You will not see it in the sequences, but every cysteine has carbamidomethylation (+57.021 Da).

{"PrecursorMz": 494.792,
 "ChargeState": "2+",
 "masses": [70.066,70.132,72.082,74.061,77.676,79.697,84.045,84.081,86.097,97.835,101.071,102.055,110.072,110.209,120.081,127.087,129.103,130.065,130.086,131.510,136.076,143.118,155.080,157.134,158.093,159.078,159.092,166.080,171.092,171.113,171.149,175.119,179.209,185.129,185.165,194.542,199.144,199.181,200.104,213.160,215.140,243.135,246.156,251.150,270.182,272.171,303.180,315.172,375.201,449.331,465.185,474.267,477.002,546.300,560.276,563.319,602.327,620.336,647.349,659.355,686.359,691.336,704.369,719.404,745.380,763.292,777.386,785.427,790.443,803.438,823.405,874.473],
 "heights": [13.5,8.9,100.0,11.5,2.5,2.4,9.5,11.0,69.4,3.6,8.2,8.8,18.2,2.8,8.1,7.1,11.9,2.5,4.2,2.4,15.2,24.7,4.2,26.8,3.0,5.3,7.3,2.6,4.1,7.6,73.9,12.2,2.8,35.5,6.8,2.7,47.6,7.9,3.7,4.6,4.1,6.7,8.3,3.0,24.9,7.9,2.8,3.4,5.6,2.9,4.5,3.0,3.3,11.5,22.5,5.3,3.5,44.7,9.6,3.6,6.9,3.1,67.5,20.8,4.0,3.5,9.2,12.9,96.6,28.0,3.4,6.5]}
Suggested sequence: VVAVGTTSVR
P(correct): 99%
Modifications: none
Calculated monoisotopic mass: 987.5713 Da
Explained intensity: 46%
Backbone bonds with an ion: 5 of 9
From protein: S-adenosylmethionine:tRNA ribosyltransferase-isomerase (queA, Q9HXH8)
Protein positions: 246-255
Protein's organism: Pseudomonas aeruginosa
Peaks accounted for: [(72.082, "immonium V"), (74.061, "immonium T"), (143.118, "internal VA-CO"), (158.093, "y1-NH3"), (159.078, "internal GT"), (171.113, "internal VA"), (171.149, "a2"), (175.119, "y1"), (199.144, "b2"), (270.182, "b3"), (563.319, "y5"), (602.327, "y6-H2O"), (620.336, "y6"), (719.404, "y7"), (790.443, "y8")]

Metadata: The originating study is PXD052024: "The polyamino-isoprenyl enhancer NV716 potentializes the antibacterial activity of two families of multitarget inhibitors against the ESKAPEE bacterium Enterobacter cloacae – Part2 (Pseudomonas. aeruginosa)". Origin (species): Pseudomonas aeruginosa BWHPSA046. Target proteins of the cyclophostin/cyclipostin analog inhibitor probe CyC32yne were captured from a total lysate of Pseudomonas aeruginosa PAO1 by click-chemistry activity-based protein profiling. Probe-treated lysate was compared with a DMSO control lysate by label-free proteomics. Conditions of this sample: strain: PAO1; material: total cell lysate; extract: streptavidin enrichment of desthiobiotin-clicked proteins. Cleavage enzyme: trypsin. Data were collected on Q Exactive Plus. Charge deconvolution was applied to those fragments whose charge was readable.